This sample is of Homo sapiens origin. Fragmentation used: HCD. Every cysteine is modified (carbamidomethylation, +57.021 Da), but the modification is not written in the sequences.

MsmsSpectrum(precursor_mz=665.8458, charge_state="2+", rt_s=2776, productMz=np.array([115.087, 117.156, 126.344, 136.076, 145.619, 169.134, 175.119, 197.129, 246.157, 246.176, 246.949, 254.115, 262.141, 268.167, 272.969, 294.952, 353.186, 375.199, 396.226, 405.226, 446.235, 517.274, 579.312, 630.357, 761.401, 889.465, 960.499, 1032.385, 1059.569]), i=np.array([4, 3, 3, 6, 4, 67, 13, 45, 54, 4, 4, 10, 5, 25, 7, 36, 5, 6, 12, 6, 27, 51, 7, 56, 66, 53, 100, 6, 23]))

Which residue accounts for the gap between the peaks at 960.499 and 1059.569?
Peak-to-peak difference 99.070; matches valine (V), residue mass 99.068.

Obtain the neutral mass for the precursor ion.
It comes to 1329.677 Da, via (m/z − 1.00728) × 2.

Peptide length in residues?
A total of 13 residues.

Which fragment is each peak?
175.119 → y1 +R
246.157 → y2 +A
375.199 → y3 +E
446.235 → y4 +A
517.274 → y5 +A
630.357 → y6 +L
761.401 → y7 +M
889.465 → y8 +Q
960.499 → y9 +A
1059.569 → y10 +V
254.115 → b3-H2O
353.186 → b4-H2O
169.134 → internal PV-CO
197.129 → internal PV
268.167 → internal PVA
396.226 → internal PVAQ

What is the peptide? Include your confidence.
SSPVAQMLAAEAR [near certain]